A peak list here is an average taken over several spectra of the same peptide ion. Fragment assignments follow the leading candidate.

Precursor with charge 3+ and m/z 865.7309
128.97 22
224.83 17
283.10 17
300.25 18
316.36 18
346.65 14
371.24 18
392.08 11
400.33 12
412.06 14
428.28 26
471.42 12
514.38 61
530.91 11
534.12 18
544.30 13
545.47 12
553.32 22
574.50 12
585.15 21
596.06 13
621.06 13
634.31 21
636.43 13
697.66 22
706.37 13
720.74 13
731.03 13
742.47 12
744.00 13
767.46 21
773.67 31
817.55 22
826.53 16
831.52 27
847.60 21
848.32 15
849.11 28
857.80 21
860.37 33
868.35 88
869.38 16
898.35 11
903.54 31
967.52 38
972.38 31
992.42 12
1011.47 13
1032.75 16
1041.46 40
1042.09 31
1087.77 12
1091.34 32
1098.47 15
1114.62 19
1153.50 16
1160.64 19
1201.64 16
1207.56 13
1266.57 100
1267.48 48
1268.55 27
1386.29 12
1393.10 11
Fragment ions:
| m/z | ion |
|---|---|
| 553.32 | y4 |
| 868.35 | y7 |
| 967.52 | y8 |
| 1098.47 | y9 |
| 1266.57 | y11 |
| 847.60 | y15^2 |
| 898.35 | y16^2 |
| 1041.46 | y19^2 |
| 1091.34 | y20^2 |
| 773.67 | y21^3 |
| 514.38 | b4 |
| 585.15 | b5 |
| 1114.62 | b10 |
| 1201.64 | b11 |
| 869.38 | y7 iso1 |
| 1267.48 | y11 iso1 |
Matches:
  NYHVAESTPDSKPAMVAEDYTNR (confidence 0.99)
Taxon: Escherichia coli

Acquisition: organism=Escherichia coli. Fragmentation was carried out by HCD. MS2 resolution: low (0.5 m/z tolerance).